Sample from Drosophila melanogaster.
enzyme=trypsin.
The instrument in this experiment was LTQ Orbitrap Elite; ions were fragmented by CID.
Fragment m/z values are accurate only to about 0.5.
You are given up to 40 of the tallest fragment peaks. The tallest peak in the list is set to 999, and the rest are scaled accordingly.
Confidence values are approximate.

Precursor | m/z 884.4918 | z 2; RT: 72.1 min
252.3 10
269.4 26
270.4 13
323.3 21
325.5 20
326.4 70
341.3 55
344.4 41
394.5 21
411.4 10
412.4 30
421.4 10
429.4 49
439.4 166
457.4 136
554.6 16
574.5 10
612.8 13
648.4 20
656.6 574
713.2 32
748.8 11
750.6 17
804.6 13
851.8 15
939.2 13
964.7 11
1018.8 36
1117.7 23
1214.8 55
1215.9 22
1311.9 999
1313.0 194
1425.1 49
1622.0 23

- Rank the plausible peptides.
  1) GGSAAIPPVTLTESLLNK, probability 0.99

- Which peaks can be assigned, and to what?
  574.5	y5
804.6	y7
1018.8	y9
1117.7	y10
1214.8	y11
1311.9	y12
656.6	y12++
1425.1	y13
713.2	y13++
344.4	b5
457.4	b6
554.6	b7
750.6	b9
964.7	b11
1622.0	b17
326.4	b5-H2O
439.4	b6-H2O
429.4	a6
1215.9	y11 M+1
1313.0	y12 M+1

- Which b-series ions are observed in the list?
  b5, b6, b7, b9, b11 and b17.

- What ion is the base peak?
  Ion y12 is the peak at m/z 1311.9: the last 12 residues (PPVTLTESLLNK), charge 1+.

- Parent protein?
  Period circadian protein (per-RA, G7H808), residues 95 to 112.

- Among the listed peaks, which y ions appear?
  y5, y7, y9, y10, y11, y12 and y13.